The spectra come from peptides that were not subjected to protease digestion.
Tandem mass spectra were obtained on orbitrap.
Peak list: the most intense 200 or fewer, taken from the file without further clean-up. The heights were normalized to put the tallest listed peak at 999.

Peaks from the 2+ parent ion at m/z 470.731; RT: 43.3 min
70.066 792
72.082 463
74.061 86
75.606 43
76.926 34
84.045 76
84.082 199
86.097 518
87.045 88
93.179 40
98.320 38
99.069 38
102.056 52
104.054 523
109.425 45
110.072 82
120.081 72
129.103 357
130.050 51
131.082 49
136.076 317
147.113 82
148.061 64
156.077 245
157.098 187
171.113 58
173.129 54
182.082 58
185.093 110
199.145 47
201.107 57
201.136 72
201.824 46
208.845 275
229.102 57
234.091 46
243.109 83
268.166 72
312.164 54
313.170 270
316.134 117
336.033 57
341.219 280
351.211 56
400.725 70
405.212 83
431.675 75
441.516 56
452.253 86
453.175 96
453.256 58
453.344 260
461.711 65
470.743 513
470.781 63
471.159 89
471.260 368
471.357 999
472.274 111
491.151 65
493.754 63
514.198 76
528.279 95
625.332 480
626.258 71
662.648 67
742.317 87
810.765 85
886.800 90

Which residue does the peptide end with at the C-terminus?
Histidine (H).

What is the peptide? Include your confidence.
  MPSPATLSH, 99%

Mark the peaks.
156.077 y1 | 243.109 y2 | 528.279 y5 | 625.332 y6 | 313.170 y6^2 | 405.212 y8^2 | 229.102 b2 | 316.134 b3 | 201.107 a2 | 157.098 int PS-28 | 185.093 int PS | 70.066 immonium P | 74.061 immonium T | 86.097 immonium L/I | 104.054 immonium M | 110.072 immonium H

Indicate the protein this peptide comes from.
Nuclear factor erythroid 2-related factor 2 (NFE2L2, Q16236), residues 299 to 307.